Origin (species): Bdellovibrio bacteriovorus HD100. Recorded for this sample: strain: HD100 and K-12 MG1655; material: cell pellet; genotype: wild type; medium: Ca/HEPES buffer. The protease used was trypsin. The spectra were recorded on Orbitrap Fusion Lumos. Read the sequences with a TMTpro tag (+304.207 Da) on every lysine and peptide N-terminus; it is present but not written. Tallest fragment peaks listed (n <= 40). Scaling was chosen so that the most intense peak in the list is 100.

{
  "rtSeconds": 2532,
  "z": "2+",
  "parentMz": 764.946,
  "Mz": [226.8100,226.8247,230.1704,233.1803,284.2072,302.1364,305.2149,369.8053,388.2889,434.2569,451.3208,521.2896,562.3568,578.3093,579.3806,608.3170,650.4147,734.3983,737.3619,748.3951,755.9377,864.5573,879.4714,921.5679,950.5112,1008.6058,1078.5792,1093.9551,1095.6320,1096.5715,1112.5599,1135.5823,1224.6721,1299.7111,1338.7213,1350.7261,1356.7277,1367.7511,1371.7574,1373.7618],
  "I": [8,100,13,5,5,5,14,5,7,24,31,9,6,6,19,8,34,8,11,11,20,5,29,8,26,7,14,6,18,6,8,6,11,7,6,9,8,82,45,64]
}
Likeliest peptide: ESSGTLAQK - 99%
PTMs: only the fixed ones
Molecular formula: C53[13C]14H115N13[15N]4O22
Theoretical neutral mass: 1527.8754 Da
Explained intensity: 38%
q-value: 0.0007
Source protein: Uncharacterized protein (Bd3599, Q6MHF0)
Location: 90-98
Species: Bdellovibrio bacteriovorus
Observed mass: 1527.877 Da
Order taken from the database: T5-L6
Ion assignments: y3 = 650.4147, y1 = 451.3208, b6 = 879.4714, b7 = 950.5112, b1 = 434.2569, precursor-H2O++ = 755.9377, y2 = 579.3806, y8 = 1095.6320, tag ion = 305.2149, b8 = 1078.5792, b2 = 521.2896, b3 = 608.3170, y6 = 921.5679, y7 = 1008.6058, y2-NH3 = 562.3568, y5 = 864.5573